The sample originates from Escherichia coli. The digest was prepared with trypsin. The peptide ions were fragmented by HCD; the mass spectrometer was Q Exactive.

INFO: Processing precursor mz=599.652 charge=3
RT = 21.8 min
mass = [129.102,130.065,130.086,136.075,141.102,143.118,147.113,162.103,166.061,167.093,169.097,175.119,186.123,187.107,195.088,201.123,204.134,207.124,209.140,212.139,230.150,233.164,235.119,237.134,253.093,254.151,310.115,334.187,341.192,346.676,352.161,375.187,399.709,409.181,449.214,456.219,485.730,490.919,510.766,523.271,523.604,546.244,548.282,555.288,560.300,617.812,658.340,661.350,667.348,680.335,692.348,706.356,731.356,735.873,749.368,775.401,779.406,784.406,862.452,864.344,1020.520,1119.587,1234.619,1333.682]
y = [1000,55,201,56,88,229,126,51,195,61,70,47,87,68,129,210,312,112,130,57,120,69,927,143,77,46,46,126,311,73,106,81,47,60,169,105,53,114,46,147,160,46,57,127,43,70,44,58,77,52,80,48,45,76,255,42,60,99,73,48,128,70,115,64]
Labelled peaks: 129.102 y1-H2O; 204.134 y2; 341.192 y3; 749.368 y7; 130.086 y1-NH3; 449.214 int PHVN[Deamidated]; 523.604 y15+++ M+1; 523.271 y15+++; 1020.520 y10; 555.288 y5; 147.113 y1; 334.187 int PHV; 230.150 b2; 1234.619 y12; 490.919 y14+++; 352.161 int HVN[Deamidated]; 456.219 y4; 784.406 y15++; 186.123 y2-H2O; 375.187 y7++; 692.348 y6; 667.348 y13++; 735.873 y14++; 346.676 y6++; 862.452 y8; 1119.587 y11; 617.812 y12++; 187.107 y2-NH3; 1333.682 y13; 409.181 int GHVD; 548.282 int PHVN[Deamidated]V; 212.139 b2-H2O; 310.115 int DHG; 510.766 y10++; 731.356 y7-H2O; 658.340 y13-H2O++; 560.300 y11++; 775.401 y15-H2O++
Rank 1: TKPHVN[Deamidated]VGTIGHVDHGK (99%)
Mods: deamidation on N6
Theoretical neutral mass: 1795.9329 Da
Matched intensity: 62%
Bond coverage: 14 of 16
From protein: Elongation factor Tu (tufA, P0A6N3)
Position in protein: 9-25
Organism: Escherichia coli
Measured neutral mass: 1795.934 Da
Residues whose order the peaks leave open: T1-K2, G8-T9